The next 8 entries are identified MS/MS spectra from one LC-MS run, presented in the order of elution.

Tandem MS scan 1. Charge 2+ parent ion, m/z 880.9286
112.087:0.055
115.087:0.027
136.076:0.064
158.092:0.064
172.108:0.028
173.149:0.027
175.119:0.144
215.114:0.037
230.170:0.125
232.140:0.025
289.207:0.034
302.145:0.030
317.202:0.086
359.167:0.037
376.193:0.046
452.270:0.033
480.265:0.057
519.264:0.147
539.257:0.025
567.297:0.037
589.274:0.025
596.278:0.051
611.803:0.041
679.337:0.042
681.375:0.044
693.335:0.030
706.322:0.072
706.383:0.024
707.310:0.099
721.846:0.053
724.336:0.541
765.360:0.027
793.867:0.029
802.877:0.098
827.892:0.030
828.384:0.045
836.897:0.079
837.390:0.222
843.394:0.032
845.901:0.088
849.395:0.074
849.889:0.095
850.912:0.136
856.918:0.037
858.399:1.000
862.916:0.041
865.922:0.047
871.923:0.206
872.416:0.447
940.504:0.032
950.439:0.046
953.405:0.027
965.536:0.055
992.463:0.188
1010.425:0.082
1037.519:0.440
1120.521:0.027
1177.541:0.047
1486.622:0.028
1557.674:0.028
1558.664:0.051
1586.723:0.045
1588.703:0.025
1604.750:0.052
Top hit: [+229.1629]-SYSR[+28.0313]GGGDQGYGSGR (probable)
Molecular formula: C70[13C]4H114N23[15N]O26
Calculated mass: 1759.8441 Da
Neutral mass: 1759.843 Da
Interpreted peaks: [(112.087, "imm(R-NH3)"), (136.076, "imm(Y)"), (158.092, "y1-NH3"), (175.119, "y1"), (215.114, "y2-NH3"), (230.170, "tag ion"), (232.140, "y2"), (289.207, "a1"), (302.145, "y3-NH3"), (317.202, "b1"), (359.167, "y4-NH3"), (376.193, "y4"), (452.270, "a2"), (480.265, "b2"), (519.264, "b8++"), (539.257, "y5"), (567.297, "b3"), (589.274, "y12-NH3++"), (596.278, "y6"), (611.803, "b10++"), (693.335, "b11++"), (706.322, "y7-H2O"), (707.310, "y7-NH3"), (721.846, "b12++"), (724.336, "y7"), (765.360, "b13++"), (793.867, "b14++"), (871.923, "prec-H2O++"), (872.416, "prec-NH3++"), (953.405, "y10"), (1010.425, "y11"), (1037.519, "b8"), (1177.541, "y12-NH3")]

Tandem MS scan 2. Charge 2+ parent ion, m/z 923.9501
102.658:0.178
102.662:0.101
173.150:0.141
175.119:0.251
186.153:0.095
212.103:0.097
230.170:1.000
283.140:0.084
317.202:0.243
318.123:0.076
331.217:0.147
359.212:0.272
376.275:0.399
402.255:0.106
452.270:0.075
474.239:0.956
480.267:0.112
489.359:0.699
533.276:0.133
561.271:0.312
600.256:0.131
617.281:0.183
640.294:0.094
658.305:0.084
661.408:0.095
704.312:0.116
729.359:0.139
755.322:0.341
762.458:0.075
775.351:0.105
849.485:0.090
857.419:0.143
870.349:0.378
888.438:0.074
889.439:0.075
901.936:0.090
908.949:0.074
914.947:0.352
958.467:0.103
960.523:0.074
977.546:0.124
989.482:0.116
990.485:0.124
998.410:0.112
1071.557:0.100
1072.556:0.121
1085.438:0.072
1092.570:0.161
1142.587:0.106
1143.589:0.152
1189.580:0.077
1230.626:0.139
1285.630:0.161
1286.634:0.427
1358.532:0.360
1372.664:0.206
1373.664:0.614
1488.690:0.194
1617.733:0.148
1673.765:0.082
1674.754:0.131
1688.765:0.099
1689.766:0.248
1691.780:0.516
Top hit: [+229.1629]-EDSPAQTLASPNAC[+57.0215]R as its M+1 isotope (confident)
Molecular formula: C72[13C]4H125N22[15N]O28S
Calculated mass: 1844.8890 Da
Neutral mass: 1845.886 Da (M+1 peak)
Interpreted peaks: [(175.119, "y1"), (230.170, "tag ion"), (283.140, "int(PNA)"), (318.123, "y2-NH3"), (331.217, "a1"), (359.212, "b1"), (474.239, "b2"), (533.276, "a3"), (561.271, "b3"), (600.256, "y5-NH3"), (617.281, "y5"), (704.312, "y6"), (729.359, "b5"), (775.351, "y7"), (857.419, "b6"), (888.438, "y8"), (889.439, "y8 isotope"), (958.467, "b7"), (989.482, "y9"), (990.485, "y9 isotope"), (1071.557, "b8"), (1072.556, "b8 isotope"), (1142.587, "b9"), (1143.589, "b9 isotope"), (1285.630, "y12"), (1286.634, "y12 isotope"), (1372.664, "y13"), (1373.664, "y13 isotope")]

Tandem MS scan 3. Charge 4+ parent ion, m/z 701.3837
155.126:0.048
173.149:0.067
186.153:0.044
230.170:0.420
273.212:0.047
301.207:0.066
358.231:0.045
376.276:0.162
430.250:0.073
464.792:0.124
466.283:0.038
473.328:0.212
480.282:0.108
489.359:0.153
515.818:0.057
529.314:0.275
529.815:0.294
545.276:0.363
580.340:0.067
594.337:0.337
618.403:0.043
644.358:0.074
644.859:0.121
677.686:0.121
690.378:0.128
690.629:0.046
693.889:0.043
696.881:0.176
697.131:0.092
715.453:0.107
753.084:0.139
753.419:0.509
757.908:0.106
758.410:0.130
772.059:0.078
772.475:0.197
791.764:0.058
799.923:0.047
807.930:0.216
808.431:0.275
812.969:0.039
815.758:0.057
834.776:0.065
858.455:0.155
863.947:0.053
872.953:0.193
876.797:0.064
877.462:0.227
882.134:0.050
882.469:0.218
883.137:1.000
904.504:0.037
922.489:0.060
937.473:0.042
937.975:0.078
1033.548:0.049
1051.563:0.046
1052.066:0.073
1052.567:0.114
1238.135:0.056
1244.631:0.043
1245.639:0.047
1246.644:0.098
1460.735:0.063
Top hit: [+229.1629]-AEDGK[+229.1629]VEPTETEERGPELK[+229.1629] as its M+1 isotope (confident)
Molecular formula: C112[13C]12H204N27[15N]3O42
Calculated mass: 2800.5063 Da
Neutral mass: 2801.506 Da (M+1 peak)
Interpreted peaks: [(230.170, "tag ion"), (273.212, "a1"), (301.207, "b1"), (358.231, "y4++"), (376.276, "y1"), (430.250, "b2"), (464.792, "y6++"), (480.282, "b5++"), (489.359, "y2"), (529.314, "y7++"), (529.815, "b6++"), (545.276, "b3"), (594.337, "b7++"), (618.403, "y3"), (644.358, "y9++"), (644.859, "y9++ isotope"), (696.881, "prec-NH3++++"), (697.131, "prec-NH3++++ isotope"), (715.453, "y4"), (753.084, "y16+++"), (753.419, "y16+++ isotope"), (757.908, "b10++"), (758.410, "b10++ isotope"), (772.475, "y5"), (799.923, "b11-NH3++"), (807.930, "y12++"), (808.431, "b11++"), (863.947, "b12-H2O++"), (872.953, "b12++"), (937.473, "b13++"), (937.975, "b13++ isotope")]

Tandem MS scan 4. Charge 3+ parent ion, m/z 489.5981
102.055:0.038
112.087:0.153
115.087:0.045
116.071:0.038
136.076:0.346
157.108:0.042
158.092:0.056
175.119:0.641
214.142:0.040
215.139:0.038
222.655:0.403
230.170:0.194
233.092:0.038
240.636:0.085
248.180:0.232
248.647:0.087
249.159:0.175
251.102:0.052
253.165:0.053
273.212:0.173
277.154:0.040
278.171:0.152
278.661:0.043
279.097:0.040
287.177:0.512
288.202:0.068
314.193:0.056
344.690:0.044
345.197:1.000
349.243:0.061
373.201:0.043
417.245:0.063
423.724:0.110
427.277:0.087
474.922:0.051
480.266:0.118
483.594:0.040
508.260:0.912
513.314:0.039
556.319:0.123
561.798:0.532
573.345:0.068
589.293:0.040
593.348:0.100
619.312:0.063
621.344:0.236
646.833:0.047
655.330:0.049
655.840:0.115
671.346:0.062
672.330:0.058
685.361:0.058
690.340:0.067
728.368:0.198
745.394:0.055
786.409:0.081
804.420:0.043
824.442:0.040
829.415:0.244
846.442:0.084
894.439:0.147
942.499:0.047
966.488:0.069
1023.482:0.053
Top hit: [+229.1629]-N[+0.9840]YITGDELRR (confident)
Molecular formula: C60[13C]4H104N17[15N]O21
Calculated mass: 1465.7728 Da
Neutral mass: 1465.772 Da
Interpreted peaks: [(102.055, "imm(E)"), (112.087, "imm(R-NH3)"), (136.076, "imm(Y)"), (157.108, "y1-H2O"), (158.092, "y1-NH3"), (175.119, "y1"), (214.142, "y3-NH3++"), (215.139, "int(IT)"), (222.655, "y3++"), (230.170, "tag ion"), (249.159, "int(YI-CO)"), (277.154, "int(YI)"), (278.171, "y4-H2O++"), (278.661, "y4-NH3++"), (287.177, "y4++"), (314.193, "y2-NH3"), (344.690, "y5++"), (345.197, "b1"), (373.201, "y6++"), (423.724, "y7++"), (427.277, "y3-NH3"), (480.266, "y8++"), (483.594, "prec-H2O+++"), (508.260, "b2"), (556.319, "y4-NH3"), (561.798, "y9++"), (573.345, "y4"), (593.348, "a3"), (621.344, "b3"), (646.833, "b9++"), (671.346, "y5-NH3"), (728.368, "y6-NH3"), (745.394, "y6"), (829.415, "y7-NH3"), (846.442, "y7"), (894.439, "b6"), (942.499, "y8-NH3"), (1023.482, "b7")]

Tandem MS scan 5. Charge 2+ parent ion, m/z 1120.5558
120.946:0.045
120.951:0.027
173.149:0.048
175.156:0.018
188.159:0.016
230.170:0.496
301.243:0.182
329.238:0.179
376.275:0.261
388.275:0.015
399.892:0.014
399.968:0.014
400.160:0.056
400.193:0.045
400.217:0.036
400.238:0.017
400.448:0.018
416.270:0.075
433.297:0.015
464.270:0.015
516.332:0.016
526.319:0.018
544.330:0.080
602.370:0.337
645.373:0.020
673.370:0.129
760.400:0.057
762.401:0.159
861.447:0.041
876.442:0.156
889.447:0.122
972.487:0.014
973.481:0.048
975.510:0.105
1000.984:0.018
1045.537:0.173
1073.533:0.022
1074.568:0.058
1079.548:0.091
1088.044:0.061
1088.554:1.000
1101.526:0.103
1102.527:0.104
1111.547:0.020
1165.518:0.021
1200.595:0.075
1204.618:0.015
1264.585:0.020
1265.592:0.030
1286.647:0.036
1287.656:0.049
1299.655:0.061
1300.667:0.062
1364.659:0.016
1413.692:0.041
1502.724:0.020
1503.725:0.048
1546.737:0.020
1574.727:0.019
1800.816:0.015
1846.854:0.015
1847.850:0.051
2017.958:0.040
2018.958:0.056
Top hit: [+229.1629]-VSQESEM[+15.9949]EVVNC[+57.0215]PEK[+229.1629] as its M+1 isotope (confident)
Molecular formula: C87[13C]8H157N21[15N]2O34S2
Calculated mass: 2238.0914 Da
Neutral mass: 2239.097 Da (M+1 peak)
Interpreted peaks: [(230.170, "tag ion"), (301.243, "a1"), (329.238, "b1"), (376.275, "y1"), (388.275, "a2"), (416.270, "b2"), (516.332, "a3"), (526.319, "b3-H2O"), (544.330, "b3"), (602.370, "y3"), (645.373, "a4"), (673.370, "b4"), (760.400, "b5"), (762.401, "y4"), (861.447, "a6"), (876.442, "y5"), (889.447, "b6"), (972.487, "b7-CH4SO"), (975.510, "y6"), (1074.568, "y7"), (1088.044, "prec-CH4SO++"), (1088.554, "prec-CH4SO++ isotope"), (1101.526, "b8-CH4SO"), (1102.527, "b8-CH4SO isotope"), (1111.547, "prec-NH3++"), (1165.518, "b8"), (1200.595, "b9-CH4SO"), (1264.585, "b9"), (1265.592, "b9 isotope"), (1299.655, "b10-CH4SO"), (1300.667, "b10-CH4SO isotope"), (1502.724, "y11-CH4SO"), (1503.725, "y11-CH4SO isotope"), (1846.854, "y14-CH4SO"), (1847.850, "y14-CH4SO isotope")]

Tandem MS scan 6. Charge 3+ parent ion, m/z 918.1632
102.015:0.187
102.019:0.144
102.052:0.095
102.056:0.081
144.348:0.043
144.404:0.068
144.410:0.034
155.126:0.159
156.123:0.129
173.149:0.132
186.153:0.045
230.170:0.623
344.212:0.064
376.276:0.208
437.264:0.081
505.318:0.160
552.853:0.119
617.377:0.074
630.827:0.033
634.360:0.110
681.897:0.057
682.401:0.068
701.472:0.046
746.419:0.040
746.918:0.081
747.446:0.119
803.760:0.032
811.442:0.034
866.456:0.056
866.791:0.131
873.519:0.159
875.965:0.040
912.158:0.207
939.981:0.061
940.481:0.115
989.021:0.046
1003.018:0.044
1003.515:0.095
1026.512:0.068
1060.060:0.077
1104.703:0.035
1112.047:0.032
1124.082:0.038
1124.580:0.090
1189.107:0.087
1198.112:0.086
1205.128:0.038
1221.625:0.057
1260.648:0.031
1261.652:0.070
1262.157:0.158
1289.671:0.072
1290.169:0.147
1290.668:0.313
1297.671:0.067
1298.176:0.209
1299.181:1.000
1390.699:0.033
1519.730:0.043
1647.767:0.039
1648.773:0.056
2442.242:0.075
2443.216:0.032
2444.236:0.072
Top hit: [+229.1629]-NK[+229.1629]GDEEEEEEK[+229.1629]LEEK[+229.1629] as its M+1 isotope (confident)
Molecular formula: C106[13C]16H199N23[15N]4O43
Calculated mass: 2750.4633 Da
Neutral mass: 2751.468 Da (M+1 peak)
Interpreted peaks: [(102.056, "imm(E)"), (230.170, "tag ion"), (344.212, "b1"), (376.276, "y1"), (437.264, "b4++"), (505.318, "y2"), (552.853, "y5++"), (617.377, "y6++"), (630.827, "b7++"), (634.360, "y3"), (681.897, "y7++"), (682.401, "y7++ isotope"), (701.472, "b2"), (746.419, "y8++"), (746.918, "y8++ isotope"), (747.446, "y4"), (866.456, "y10-H2O++"), (873.519, "b4"), (912.158, "prec-NH3+++"), (939.981, "y11++"), (940.481, "y11++ isotope"), (1003.018, "b11++"), (1003.515, "b11++ isotope"), (1104.703, "y5"), (1124.082, "b13++"), (1124.580, "b13++ isotope"), (1260.648, "b7"), (1261.652, "b7 isotope"), (1647.767, "b10"), (1648.773, "b10 isotope")]

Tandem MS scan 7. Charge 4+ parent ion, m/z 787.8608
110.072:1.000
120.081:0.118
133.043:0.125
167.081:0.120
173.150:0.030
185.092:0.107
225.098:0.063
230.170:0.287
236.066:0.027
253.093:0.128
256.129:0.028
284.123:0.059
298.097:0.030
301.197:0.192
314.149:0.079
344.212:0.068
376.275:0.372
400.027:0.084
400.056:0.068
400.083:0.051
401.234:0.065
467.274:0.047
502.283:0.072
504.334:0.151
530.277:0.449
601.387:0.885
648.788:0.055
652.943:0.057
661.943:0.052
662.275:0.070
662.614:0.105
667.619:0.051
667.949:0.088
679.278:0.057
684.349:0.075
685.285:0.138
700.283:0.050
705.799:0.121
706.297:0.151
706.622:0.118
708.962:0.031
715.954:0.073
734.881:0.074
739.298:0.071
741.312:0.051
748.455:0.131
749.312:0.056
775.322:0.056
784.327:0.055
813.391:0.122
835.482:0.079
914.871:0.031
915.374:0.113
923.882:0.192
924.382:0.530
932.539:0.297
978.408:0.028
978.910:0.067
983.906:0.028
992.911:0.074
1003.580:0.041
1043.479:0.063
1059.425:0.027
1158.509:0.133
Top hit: [+229.1629]-NGEPGETEDHDSSFDHC[+57.0215]APSFPQK[+229.1629] as its M+2 isotope (confident)
Molecular formula: C128[13C]8H198N34[15N]2O48S
Calculated mass: 3145.4089 Da
Neutral mass: 3147.414 Da (M+2 peak)
Interpreted peaks: [(110.072, "imm(H)"), (120.081, "imm(F)"), (133.043, "imm(C(cam))"), (167.081, "int(PS-H2O)"), (185.092, "int(PS)"), (225.098, "int(DH-CO)"), (230.170, "tag ion"), (253.093, "int(DH)"), (256.129, "int(APS)"), (284.123, "int(GEP)"), (298.097, "int(HC[+57.0215])"), (301.197, "y3++"), (344.212, "b1"), (376.275, "y1"), (401.234, "b2"), (504.334, "y2"), (530.277, "b3"), (601.387, "y3"), (661.943, "b16+++"), (662.275, "b16+++ isotope"), (662.614, "b16+++ 2nd isotope"), (684.349, "b5"), (705.799, "b11++"), (706.297, "b11++ isotope"), (748.455, "y4"), (749.312, "b12++"), (784.327, "b13-NH3++"), (813.391, "b6"), (835.482, "y5"), (914.871, "b15-H2O++"), (915.374, "b15-NH3++"), (923.882, "b15++"), (924.382, "b23+++"), (932.539, "y6"), (983.906, "b16-NH3++"), (1003.580, "y7"), (1043.479, "b8"), (1158.509, "b9")]

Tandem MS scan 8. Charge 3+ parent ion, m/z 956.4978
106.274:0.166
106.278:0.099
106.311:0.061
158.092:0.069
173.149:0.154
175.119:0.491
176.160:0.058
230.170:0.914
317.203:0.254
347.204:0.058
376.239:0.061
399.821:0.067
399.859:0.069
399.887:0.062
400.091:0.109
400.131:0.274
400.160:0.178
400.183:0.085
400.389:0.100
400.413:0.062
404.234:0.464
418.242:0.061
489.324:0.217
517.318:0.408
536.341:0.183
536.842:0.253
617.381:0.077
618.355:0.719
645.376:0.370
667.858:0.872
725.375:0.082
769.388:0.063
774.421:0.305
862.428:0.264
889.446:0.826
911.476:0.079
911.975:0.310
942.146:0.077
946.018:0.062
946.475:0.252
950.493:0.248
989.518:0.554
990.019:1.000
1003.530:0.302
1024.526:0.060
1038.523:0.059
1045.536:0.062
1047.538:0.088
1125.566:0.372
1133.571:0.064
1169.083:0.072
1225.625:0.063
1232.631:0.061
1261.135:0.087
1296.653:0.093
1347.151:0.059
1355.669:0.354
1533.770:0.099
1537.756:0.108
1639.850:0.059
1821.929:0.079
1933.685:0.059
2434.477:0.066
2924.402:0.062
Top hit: [+229.1629]-SSIQEN[+0.9840]GVSVVSDK[+229.1629]DEDSLAATR as its M+1 isotope (probable)
Molecular formula: C113[13C]8H202N30[15N]2O47
Calculated mass: 2865.4609 Da
Neutral mass: 2866.472 Da (M+1 peak)
Interpreted peaks: [(158.092, "y1-NH3"), (175.119, "y1"), (230.170, "tag ion"), (317.203, "b1"), (347.204, "y3"), (376.239, "a2"), (404.234, "b2"), (418.242, "y4"), (489.324, "a3"), (517.318, "b3"), (617.381, "a4"), (618.355, "y6"), (645.376, "b4"), (667.858, "y10++"), (725.375, "y11++"), (774.421, "b5"), (862.428, "y8"), (889.446, "b6"), (911.476, "y15++"), (911.975, "y15++ isotope"), (946.475, "b7"), (950.493, "prec-NH3+++"), (989.518, "y17++"), (990.019, "y17++ isotope"), (1038.523, "y18-NH3++"), (1045.536, "b8"), (1821.929, "y15")]

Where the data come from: Sample species: Rattus norvegicus. The protease used was trypsin. Instrument used: Q Exactive. Fragmentation used: HCD.